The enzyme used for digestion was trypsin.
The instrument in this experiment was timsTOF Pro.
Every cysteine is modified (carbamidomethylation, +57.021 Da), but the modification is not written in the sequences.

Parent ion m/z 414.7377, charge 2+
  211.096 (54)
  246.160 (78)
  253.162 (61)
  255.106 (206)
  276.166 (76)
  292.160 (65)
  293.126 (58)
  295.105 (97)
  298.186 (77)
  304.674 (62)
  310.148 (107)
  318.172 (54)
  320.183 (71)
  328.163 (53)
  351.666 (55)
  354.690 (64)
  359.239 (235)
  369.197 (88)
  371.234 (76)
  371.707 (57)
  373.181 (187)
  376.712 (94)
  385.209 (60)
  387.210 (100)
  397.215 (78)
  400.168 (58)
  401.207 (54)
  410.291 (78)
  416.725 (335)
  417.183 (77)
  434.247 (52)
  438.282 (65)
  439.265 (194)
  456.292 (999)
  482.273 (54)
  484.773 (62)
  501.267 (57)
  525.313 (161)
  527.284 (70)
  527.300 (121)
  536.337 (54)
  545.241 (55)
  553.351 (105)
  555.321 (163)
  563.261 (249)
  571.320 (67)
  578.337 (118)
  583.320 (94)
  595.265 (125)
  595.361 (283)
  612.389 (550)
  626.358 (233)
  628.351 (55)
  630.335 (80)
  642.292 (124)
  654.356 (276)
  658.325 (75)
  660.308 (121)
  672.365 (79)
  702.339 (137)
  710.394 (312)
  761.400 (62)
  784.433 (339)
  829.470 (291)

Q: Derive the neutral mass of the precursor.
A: A neutral mass of 827.461 Da follows from (m/z − 1.00728) × 2.

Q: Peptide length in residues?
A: The peptide has 7 residues.

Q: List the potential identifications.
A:
#1 TDRPLAR [95%]

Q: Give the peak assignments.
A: y2+ 246.160; y3+ 359.239; y4+ 456.292; y5+ 612.389; b3+ 373.181; b5+ 583.320; b5++ 292.160; b6+ 654.356; y4-H2O+ 438.282; y4-NH3+ 439.265; y5-NH3+ 595.361; y5-NH3++ 298.186; y6-NH3+ 710.394; a5+ 555.321; a6+ 626.358; internal DRPL 482.273

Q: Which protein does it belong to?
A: histidine kinase (kdpD, A0A0H3C8H5), residues 291 to 297.

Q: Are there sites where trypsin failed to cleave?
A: Missed sites: 0.